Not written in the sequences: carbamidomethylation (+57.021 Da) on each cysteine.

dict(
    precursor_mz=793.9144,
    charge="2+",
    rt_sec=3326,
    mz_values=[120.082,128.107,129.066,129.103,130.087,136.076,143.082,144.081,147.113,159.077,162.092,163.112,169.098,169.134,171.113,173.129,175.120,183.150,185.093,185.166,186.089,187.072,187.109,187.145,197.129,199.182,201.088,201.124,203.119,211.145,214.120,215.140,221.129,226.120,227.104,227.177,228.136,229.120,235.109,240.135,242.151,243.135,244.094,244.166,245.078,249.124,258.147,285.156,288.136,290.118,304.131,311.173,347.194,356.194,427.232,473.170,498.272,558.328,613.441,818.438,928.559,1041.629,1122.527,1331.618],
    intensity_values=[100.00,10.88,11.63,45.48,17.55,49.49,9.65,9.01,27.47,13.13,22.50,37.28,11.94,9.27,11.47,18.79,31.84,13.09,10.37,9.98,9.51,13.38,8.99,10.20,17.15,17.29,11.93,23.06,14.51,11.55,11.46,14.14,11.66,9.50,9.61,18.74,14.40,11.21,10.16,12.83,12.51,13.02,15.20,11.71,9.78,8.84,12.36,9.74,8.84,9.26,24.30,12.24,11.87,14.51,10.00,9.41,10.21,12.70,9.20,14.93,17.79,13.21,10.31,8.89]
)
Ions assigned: {"129.103": "y1-18", "130.087": "y1-17", "136.076": "Imm-Y", "143.082": "b2", "147.113": "y1", "201.124": "y2-17", "214.120": "b3", "258.147": "y3-17", "285.156": "b4", "356.194": "b5", "427.232": "b6", "498.272": "b7", "558.328": "y6", "818.438": "y8"}
Candidate peptides:
  AAAAAAAAAEPYPVSGAK: very high, 99%
Mods: none; Share of listed intensity explained: 26%; Backbone bonds with an ion: 9 of 17; Protein: RNA demethylase ALKBH5 (ALKBH5, Q6P6C2); Protein positions: 40-57; Species: Homo sapiens; Measured neutral mass: 1585.814 Da; Cleavage: one end was not made by the enzyme

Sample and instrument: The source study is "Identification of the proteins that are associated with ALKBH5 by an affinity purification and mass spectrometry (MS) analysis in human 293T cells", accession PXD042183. The sample analysed here came from Homo sapiens. Recorded for this sample: strain: HEK293T; material: nuclear extract; genotype: overexpression of HA-tagged ALKBH5; treatment: anti-HA affinity purification (bait HA-ALKBH5); medium: DMEM with 10% fetal bovine serum; extract: anti-HA immunoprecipitate, in-gel. The peptides come from proteins digested with trypsin. The fragmentation method was HCD, and the measurements were made on Q Exactive.